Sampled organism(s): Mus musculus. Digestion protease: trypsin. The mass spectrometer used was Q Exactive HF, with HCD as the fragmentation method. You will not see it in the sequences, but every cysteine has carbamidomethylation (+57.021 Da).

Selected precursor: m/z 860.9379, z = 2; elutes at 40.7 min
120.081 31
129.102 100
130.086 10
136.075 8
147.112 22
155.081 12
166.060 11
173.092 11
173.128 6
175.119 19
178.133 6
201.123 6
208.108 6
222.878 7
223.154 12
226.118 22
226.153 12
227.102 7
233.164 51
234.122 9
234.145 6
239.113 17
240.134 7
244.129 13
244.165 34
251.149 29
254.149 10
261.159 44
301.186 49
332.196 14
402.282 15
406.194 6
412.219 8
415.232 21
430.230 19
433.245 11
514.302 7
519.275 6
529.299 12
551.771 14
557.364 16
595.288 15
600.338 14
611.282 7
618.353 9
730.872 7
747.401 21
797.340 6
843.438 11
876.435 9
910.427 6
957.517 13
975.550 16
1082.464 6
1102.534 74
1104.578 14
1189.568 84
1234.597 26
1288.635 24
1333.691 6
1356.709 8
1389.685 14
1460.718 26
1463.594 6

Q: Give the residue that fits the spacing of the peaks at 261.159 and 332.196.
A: Subtraction gives 71.037, which matches the residue mass of alanine (A) (71.037).

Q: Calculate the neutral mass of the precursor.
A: The value is 1719.861 Da, the product of (m/z − 1.00728) and 2.

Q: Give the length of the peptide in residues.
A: 15 residues long.

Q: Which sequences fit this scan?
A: FIATVSPEEETDKVR (very high)

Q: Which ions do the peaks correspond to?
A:
175.119,y1
402.282,y3
618.353,y5
747.401,y6
876.435,y7
1102.534,y9
551.771,y9(2+)
1189.568,y10
595.288,y10(2+)
1288.635,y11
1389.685,y12
1460.718,y13
261.159,b2
332.196,b3
433.245,b4
415.232,b4-H2O
514.302,b5-H2O
233.164,a2
155.081,int AT-H2O
173.092,int AT
173.128,int TV-CO
201.123,int TV
227.102,int PE
244.129,int DK
120.081,imm(F)

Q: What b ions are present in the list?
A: b2, b3 and b4.

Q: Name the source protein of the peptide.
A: Leucine-rich repeat and WD repeat-containing protein 1 (LRWD1, Q8BUI3), residues 152 to 166.

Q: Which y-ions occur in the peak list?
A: y1, y3, y5, y6, y7, y9, y10, y11, y12 and y13.

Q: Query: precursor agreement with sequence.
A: The error is -3.9 ppm, given a calculated m/z of 860.9412.